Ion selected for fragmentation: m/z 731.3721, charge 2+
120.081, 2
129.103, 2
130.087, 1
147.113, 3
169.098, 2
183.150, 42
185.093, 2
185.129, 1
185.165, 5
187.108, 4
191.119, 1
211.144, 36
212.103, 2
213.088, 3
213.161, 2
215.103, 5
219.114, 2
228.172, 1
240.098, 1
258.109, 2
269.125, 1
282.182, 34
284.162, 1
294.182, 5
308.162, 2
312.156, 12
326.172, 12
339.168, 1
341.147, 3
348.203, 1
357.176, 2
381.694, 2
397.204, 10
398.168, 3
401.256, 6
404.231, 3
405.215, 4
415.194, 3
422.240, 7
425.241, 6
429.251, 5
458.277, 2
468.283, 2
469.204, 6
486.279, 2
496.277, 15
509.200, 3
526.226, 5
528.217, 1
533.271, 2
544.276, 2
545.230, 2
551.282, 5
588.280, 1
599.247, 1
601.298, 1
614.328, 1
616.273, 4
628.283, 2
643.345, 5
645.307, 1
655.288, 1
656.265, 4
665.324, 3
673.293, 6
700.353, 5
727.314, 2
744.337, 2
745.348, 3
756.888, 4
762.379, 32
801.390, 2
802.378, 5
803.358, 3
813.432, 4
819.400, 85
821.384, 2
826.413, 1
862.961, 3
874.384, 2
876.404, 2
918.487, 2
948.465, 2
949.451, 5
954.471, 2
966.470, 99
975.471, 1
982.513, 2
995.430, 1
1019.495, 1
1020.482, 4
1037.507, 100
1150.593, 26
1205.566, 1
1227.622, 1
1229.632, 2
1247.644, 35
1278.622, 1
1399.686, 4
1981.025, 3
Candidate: VDPLAFGPNEQFK [high]
Modifications: none; Monoisotopic mass: 1460.7300 Da; Backbone bonds with an ion: 11 of 12; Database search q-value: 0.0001; Organism: Trichoplusia ni; Neutral mass: 1460.730 Da; Order not fixed by the main ion series: V1-D2
Annotation: 120.081: imm. F, 129.103: y1-H2O, 130.087: y1-NH3, 147.113: y1, 183.150: int PL-CO, 185.093: int DP-CO, 185.129: int LA, 187.108: a2, 191.119: int AF-CO, 211.144: int PL, 212.103: int PN, 213.088: int DP, 215.103: b2, 219.114: int AF, 240.098: int EQ-H2O, 258.109: int EQ, 269.125: int GPN, 282.182: int PLA, 284.162: a3, 294.182: y2, 312.156: b3, 326.172: int DPL, 341.147: int PNE, 381.694: y6^2+, 398.168: int GPNE, 404.231: y3-H2O, 405.215: y3-NH3, 422.240: y3, 425.241: b4, 429.251: int PLAF, 468.283: a5, 469.204: int PNEQ, 496.277: b5, 533.271: y4-H2O, 551.282: y4, 616.273: int PNEQF, 643.345: b6, 665.324: y5, 745.348: y6-NH3, 762.379: y6, 801.390: y7-H2O, 802.378: y7-NH3, 819.400: y7, 948.465: y8-H2O, 949.451: y8-NH3, 966.470: y8, 1019.495: y9-H2O, 1020.482: y9-NH3, 1037.507: y9, 1150.593: y10, 1229.632: y11-H2O, 1247.644: y11

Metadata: The study covers Spodoptera frugiperda and Trichoplusia ni. Digestion enzyme: trypsin. Fragment peaks have been charge-reduced to 1+ wherever their charge could be determined.